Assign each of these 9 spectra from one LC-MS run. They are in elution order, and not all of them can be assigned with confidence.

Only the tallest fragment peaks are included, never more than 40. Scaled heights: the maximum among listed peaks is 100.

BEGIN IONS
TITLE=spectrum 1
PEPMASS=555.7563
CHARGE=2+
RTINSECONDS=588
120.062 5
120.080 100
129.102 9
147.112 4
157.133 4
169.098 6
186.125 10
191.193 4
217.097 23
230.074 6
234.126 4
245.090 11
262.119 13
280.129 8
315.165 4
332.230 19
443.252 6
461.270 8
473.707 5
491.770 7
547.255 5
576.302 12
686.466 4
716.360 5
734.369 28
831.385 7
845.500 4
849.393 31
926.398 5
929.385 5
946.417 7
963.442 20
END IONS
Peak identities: 120.080 = imm. F, 129.102 = y1-H2O, 147.112 = y1, 234.126 = a2, 245.090 = b2-NH3, 262.119 = b2, 315.165 = internal-EK[+57.0215], 332.230 = y2, 461.270 = y3, 473.707 = b8-H2O 2+, 576.302 = y4, 716.360 = y6-H2O, 734.369 = y6, 831.385 = y7-H2O, 849.393 = y7, 946.417 = y8-NH3, 963.442 = y8
Rank 1: FNDGTDEK[+57.0215]K - leaning

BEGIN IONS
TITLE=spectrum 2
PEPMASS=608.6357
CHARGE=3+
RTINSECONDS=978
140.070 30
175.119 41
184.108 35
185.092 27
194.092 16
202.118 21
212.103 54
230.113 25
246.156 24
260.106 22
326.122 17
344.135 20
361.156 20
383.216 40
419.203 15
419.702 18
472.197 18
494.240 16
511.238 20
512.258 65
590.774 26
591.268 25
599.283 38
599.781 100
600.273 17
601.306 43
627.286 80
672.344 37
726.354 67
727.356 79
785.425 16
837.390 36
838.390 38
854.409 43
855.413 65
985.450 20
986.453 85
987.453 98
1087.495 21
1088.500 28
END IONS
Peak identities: 175.119 = y1, 511.238 = b8-H2O 2+, 601.306 = y6, 672.344 = y7, 785.425 = y8
Rank 1: K[+57.0215]NNIHC[+57.0215]NTIAPNAGSR - doubtful

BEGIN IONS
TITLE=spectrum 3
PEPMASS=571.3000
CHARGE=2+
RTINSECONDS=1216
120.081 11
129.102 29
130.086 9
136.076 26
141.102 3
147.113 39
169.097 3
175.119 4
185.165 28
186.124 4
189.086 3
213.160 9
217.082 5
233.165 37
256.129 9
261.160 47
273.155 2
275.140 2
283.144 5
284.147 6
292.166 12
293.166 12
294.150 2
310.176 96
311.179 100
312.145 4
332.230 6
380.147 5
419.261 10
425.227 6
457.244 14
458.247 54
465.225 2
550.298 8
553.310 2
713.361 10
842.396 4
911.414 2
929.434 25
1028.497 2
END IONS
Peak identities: 129.102 = y1-H2O, 130.086 = y1-NH3, 136.076 = imm. Y, 147.113 = y1, 185.165 = a2, 213.160 = b2, 332.230 = y2, 419.261 = y3, 465.225 = y7 2+, 550.298 = y4, 713.361 = y5, 842.396 = y6, 911.414 = y7-H2O, 929.434 = y7, 1028.497 = y8
Rank 1: LVSEYMSK[+57.0215]K - fairly confident
Calculated monoisotopic mass: 1140.5849 Da
Bond coverage: 8 of 8
Order not shown by the fragments: none

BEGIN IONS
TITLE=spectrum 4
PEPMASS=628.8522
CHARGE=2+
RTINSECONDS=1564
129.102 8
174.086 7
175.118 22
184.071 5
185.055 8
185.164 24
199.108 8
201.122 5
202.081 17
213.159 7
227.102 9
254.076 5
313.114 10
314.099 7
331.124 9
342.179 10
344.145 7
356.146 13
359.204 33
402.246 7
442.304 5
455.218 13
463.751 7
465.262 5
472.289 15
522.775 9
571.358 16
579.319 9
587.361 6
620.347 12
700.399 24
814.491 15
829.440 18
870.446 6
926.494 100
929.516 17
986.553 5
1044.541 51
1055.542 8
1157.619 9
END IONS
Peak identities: 175.118 = y1, 185.164 = a2, 213.159 = b2, 344.145 = internal-LDD, 402.246 = y3, 465.262 = y7 2+, 522.775 = y8 2+, 579.319 = y9 2+, 587.361 = y4, 620.347 = p-NH3 2+, 814.491 = y6, 929.516 = y7, 1044.541 = y8, 1157.619 = y9
Rank 1: VLDDLNK[+57.0215]NIR - leaning

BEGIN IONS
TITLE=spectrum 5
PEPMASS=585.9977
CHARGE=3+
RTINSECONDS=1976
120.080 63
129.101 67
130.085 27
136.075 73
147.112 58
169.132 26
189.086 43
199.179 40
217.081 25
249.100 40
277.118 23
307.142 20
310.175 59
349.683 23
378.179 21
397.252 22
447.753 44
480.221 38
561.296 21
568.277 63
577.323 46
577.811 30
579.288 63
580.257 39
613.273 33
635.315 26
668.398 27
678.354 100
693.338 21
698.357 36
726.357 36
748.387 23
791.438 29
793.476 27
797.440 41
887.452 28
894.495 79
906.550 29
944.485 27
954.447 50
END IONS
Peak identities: 129.101 = y1-H2O, 130.085 = y1-NH3, 147.112 = y1, 397.252 = y3, 447.753 = y8 2+, 480.221 = b4, 579.288 = b5, 668.398 = y6, 678.354 = b6, 791.438 = b7, 797.440 = y7, 894.495 = y8
Rank 1: [+57.0215]-GHEVVVIAPEASIHIK - tentative / GH[+57.0215]EVVVIAPEASIHIK - doubtful
These differ only in where the modification sits.

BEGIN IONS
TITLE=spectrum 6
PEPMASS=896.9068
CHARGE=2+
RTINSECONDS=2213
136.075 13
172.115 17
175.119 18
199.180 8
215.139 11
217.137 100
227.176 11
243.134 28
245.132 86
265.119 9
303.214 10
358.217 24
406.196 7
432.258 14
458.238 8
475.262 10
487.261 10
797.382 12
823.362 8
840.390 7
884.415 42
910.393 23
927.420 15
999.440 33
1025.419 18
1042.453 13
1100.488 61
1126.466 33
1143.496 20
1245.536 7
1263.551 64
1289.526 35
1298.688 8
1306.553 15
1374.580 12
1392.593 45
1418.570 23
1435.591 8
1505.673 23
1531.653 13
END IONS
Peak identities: 136.075 = imm. Y, 175.119 = y1, 199.180 = internal-LL-CO, 215.139 = internal-LE-CO, 217.137 = a2, 227.176 = internal-LL, 243.134 = internal-LE, 245.132 = b2, 265.119 = internal-YT, 358.217 = b3, 406.196 = internal-LEY, 458.238 = y3-NH3, 475.262 = y3, 487.261 = b4, 823.362 = y6-NH3, 840.390 = y6, 910.393 = y7-NH3, 927.420 = y7, 1025.419 = y8-NH3, 1042.453 = y8, 1126.466 = y9-NH3, 1143.496 = y9, 1289.526 = y10-NH3, 1306.553 = y10, 1418.570 = y11-NH3, 1435.591 = y11, 1531.653 = y12-NH3
Rank 1: MLLEYTDSSYDEK[+43.0058]R - doubtful

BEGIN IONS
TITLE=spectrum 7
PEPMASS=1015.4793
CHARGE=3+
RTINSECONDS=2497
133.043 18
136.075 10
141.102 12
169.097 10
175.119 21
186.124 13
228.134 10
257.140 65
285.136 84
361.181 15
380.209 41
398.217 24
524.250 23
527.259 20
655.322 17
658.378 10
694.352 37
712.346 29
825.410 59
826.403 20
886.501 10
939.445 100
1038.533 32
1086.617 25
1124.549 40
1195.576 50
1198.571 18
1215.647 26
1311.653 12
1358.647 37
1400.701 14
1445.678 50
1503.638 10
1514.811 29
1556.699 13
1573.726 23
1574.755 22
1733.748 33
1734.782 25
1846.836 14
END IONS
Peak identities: 133.043 = imm. C(cam), 136.075 = imm. Y, 175.119 = y1, 228.134 = internal-IN, 257.140 = a2, 285.136 = b2, 361.181 = y3, 380.209 = b3-H2O, 398.217 = b3, 524.250 = y4, 527.259 = b4, 655.322 = b5, 694.352 = y6, 712.346 = b6, 825.410 = b7, 939.445 = y8, 1038.533 = b9, 1124.549 = y9, 1195.576 = y10, 1198.571 = b10, 1311.653 = b11, 1358.647 = y11, 1445.678 = y12, 1556.699 = y13-NH3, 1573.726 = y13, 1733.748 = y14, 1846.836 = y15
Rank 1: HFIEQGINVC[+57.0215]LC[+57.0215]QSYAK[+57.0215]NMGLYGER - fairly confident
Calculated monoisotopic mass: 3043.4103 Da
Bond coverage: 19 of 24
Order not shown by the fragments: H1-F2, N8-V9, N18-M19, G20-L21, G23-E24

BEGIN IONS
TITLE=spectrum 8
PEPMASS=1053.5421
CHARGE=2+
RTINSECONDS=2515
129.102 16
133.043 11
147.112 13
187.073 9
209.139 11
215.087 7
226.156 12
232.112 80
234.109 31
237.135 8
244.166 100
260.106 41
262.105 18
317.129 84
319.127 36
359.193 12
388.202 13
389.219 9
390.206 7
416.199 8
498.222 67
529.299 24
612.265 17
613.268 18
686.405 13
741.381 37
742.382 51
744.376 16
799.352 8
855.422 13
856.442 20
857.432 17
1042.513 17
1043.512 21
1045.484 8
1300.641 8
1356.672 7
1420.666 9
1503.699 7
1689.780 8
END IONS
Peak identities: 129.102 = y1-H2O, 147.112 = y1, 209.139 = a2, 237.135 = b2, 686.405 = y6
Rank 1: HVGGPM[+15.9949]YYAASVGLPTVLEK at M+1 - tentative / HVGGP[+15.9949]MYYAASVGLPTVLEK at M+1 - doubtful
These differ only in where the modification sits.

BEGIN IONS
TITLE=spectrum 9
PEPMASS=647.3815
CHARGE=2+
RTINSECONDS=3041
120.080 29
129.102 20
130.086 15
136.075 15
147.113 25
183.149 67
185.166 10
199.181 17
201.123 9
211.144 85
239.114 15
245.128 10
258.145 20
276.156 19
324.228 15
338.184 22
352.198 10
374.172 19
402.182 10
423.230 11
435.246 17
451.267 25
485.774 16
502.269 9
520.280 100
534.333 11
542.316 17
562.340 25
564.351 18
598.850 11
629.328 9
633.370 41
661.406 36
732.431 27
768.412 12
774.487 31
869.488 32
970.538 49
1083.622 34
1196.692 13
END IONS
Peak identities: 120.080 = imm. F, 129.102 = y1-H2O, 130.086 = y1-NH3, 147.113 = y1, 183.149 = a2, 211.144 = b2, 239.114 = internal-TH, 245.128 = internal-PF, 258.145 = y2-H2O, 276.156 = y2, 324.228 = b3, 338.184 = internal-THV, 352.198 = internal-ITH, 374.172 = internal-PFE, 423.230 = y3, 435.246 = y7 2+, 451.267 = internal-ITHV, 485.774 = y8 2+, 502.269 = y4-H2O, 520.280 = y4, 542.316 = y9 2+, 562.340 = b5, 598.850 = y10 2+, 633.370 = y5, 661.406 = b6, 732.431 = y6, 774.487 = b7, 869.488 = y7, 970.538 = y8, 1083.622 = y9, 1196.692 = y10
Rank 1: PLITHVLPFEK - confident
Calculated monoisotopic mass: 1292.7493 Da
Bond coverage: 10 of 10
Specificity: one end was not made by the enzyme
Order not shown by the fragments: none

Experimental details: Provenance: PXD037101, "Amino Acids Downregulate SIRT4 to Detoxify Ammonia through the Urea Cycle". Taxonomy: Mus musculus. The study asks how amino acids regulate ammonia removal and shows that SIRT4 removes lysine carbamylation from ornithine transcarbamylase (OTC K307) to inactivate it. These two runs are carbamyl-lysine-enriched peptide analyses of mouse liver, used to screen for carbamylated proteins. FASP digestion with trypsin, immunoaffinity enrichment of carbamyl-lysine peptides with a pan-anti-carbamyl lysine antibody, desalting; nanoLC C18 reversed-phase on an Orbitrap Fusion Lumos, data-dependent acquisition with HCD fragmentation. Recorded for this sample: material: liver; extract: carbamyl-lysine peptide immunoenrichment. Proteins were subjected to digestion with trypsin. MS2 spectra: HCD, acquired on Orbitrap Fusion Lumos.